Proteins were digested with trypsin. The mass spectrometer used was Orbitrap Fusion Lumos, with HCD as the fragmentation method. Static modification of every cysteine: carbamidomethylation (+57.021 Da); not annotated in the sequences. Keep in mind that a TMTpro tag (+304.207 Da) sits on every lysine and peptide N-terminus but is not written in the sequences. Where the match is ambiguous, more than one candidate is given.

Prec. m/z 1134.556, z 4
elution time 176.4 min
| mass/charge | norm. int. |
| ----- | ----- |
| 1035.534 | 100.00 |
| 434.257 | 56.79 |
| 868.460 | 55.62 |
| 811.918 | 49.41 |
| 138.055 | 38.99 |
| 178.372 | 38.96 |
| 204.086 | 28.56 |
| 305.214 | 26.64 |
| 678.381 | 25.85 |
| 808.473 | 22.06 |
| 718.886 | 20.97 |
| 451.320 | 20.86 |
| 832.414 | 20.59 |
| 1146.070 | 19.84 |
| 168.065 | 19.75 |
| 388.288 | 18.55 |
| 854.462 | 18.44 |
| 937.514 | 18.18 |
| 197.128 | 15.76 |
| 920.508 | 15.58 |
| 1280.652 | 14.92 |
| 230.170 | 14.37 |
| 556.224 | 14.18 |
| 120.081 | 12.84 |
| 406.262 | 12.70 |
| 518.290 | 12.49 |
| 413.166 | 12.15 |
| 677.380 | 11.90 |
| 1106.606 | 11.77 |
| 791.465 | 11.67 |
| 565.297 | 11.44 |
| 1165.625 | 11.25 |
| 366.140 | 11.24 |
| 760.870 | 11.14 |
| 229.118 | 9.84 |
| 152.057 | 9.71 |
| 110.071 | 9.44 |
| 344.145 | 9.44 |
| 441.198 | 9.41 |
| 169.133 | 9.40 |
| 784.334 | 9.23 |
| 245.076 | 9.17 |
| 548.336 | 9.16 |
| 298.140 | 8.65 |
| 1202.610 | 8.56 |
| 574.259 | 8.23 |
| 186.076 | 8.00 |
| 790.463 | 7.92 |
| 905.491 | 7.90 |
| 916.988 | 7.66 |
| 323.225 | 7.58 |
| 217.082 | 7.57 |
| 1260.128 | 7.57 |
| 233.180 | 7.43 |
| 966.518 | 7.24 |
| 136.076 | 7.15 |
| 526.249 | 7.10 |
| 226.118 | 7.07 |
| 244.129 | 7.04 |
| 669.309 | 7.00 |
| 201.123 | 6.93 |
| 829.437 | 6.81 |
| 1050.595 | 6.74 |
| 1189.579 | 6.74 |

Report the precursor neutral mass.
The calculation (m/z − 1.00728) × 4 returns 4534.195 Da.

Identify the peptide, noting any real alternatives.
EPWDGKDGELPVEDDIDLS[Phospho]DVELDDLEKDEL [99%]

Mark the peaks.
intact tag	305.21
internal-VED	344.15
a1	406.26
b1	434.26
internal-PVED	441.20
internal-PVEDD	556.22
internal-PVEDDI	669.31
internal-EKD	677.38
b7^2+	718.89
y4-H2O	790.46
y4	808.47
b9^2+	811.92
b4	832.41
b10^2+	868.46
b11^2+	916.99
y5	937.51
b12^2+	966.52
y6	1050.60
b15^2+	1146.07
y7	1165.63
b16^2+	1202.61
b17^2+	1260.13
y8	1280.65

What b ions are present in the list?
b1, b4, b7, b9, b10, b11, b12, b15, b16 and b17.

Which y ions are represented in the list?
y4, y5, y6, y7 and y8.

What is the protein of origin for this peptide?
Protein disulfide-isomerase A6 (Pdia6, Q922R8), residues 410 to 440.